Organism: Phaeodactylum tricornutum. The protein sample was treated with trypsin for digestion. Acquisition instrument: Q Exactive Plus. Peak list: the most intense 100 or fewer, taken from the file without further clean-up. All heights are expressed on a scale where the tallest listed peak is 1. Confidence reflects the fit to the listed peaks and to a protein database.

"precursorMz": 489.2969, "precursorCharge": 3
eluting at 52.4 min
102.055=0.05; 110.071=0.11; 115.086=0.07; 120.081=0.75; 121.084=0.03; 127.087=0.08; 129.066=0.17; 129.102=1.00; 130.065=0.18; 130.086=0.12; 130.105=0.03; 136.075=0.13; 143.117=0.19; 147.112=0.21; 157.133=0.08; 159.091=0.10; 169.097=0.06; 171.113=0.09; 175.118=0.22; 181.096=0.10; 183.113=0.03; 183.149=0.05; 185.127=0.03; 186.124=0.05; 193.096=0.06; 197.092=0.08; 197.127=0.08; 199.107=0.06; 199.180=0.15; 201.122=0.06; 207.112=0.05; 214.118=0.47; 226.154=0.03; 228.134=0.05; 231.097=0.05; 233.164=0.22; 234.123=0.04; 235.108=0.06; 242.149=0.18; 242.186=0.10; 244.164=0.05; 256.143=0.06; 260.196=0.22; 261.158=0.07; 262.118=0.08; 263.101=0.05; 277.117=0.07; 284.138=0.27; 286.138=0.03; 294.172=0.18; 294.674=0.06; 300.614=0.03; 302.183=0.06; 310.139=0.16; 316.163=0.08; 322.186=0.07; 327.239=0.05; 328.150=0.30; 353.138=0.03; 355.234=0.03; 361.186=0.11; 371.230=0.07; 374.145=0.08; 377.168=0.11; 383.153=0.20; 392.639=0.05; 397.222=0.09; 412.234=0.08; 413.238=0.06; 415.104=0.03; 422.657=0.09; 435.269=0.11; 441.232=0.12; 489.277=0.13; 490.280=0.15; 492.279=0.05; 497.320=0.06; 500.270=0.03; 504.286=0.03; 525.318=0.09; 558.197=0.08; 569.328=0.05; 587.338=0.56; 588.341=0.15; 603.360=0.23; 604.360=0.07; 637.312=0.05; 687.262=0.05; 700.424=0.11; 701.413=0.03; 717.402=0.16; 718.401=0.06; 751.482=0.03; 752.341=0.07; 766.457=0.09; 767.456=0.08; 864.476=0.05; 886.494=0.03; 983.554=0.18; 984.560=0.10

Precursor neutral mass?
Result 1464.869 Da; calc: (m/z − 1.00728) × 3.

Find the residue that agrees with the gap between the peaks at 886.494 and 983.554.
They sit 97.060 apart, and that matches proline (P) (residue mass 97.053).

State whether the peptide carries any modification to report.
No reportable modification.

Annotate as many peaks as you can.
129.10 = y1-18, 587.34 = y5, 328.15 = PTE internal, 260.20 = y2, 233.16 = b5-18(2+), 147.11 = y1, 242.15 = b3, 294.17 = y5(2+), 983.55 = y8, 129.07 = b2, 310.14 = PTE-18 internal, 588.34 = y5 M+1, 130.09 = y1-17, 441.23 = LPTE internal, 700.42 = y6, 242.19 = y2-18, 159.09 = W immonium, 984.56 = y8 M+1, 525.32 = IKPW internal, 766.46 = b7, 397.22 = PWL internal, 412.23 = KPW internal, 767.46 = b7 M+1, 371.23 = y3-18, 294.67 = y5(2+) M+1, 327.24 = a4, 569.33 = y5-18, 492.28 = y8(2+), 102.06 = E immonium, 130.11 = y1-18 M+1, 886.49 = y7, 355.23 = b4

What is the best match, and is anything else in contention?
GALIKPWLPTEIK
Confidence: 99%